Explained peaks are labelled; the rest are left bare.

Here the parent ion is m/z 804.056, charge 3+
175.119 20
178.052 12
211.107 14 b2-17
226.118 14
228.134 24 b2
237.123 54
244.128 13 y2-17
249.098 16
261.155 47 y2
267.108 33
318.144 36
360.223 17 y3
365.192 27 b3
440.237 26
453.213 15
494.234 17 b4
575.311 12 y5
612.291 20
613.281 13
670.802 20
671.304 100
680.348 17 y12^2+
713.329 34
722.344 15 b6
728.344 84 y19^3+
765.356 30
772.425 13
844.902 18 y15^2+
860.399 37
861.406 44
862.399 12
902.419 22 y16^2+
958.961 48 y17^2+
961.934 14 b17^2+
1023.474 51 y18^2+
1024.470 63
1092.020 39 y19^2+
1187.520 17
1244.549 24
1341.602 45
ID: VQHELDEAEERADIAESQVNK [99%]
Mods: none | Theoretical neutral mass: 2409.1408 Da | Matched intensity: 41% | Backbone bonds with an ion: 10 of 20 | Neutral mass: 2409.146 Da | Order not fixed by the main ion series: V1-Q2, E7-E9, E10-E16, N20-K21

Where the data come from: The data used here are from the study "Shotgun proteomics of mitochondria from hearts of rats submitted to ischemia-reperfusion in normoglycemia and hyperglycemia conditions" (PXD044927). Sample organism: Rattus norvegicus. The proteins were cleaved with trypsin. The mass spectrometer was Q Exactive HF.